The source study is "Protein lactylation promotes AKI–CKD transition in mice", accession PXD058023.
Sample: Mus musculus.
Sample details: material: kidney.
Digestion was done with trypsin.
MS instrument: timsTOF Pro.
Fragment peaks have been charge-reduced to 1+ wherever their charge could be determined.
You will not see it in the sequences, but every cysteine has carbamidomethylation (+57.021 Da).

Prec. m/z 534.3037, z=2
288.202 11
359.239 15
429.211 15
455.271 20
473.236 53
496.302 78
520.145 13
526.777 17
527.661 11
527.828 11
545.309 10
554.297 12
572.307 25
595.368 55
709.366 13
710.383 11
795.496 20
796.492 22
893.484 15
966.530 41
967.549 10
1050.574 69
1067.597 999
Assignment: TGNK[Lactyl]VHAIR (0.90)
Formula: C45H78N16O14
Precursor error: +4.2 ppm
Intensity explained: 88%
Cleavages seen: 8 of 8
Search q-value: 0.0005
Precursor neutral mass: 1066.593 Da
Peak assignments: 288.202 y2+ | 359.239 y3+ | 455.271 y7++ | 473.236 b4+ | 496.302 y4+ | 554.297 b5-H2O+ | 572.307 b5+ | 595.368 y5+ | 709.366 b6+ | 795.496 y6+ | 893.484 b8+ | 966.530 y8+ | 1067.597 p+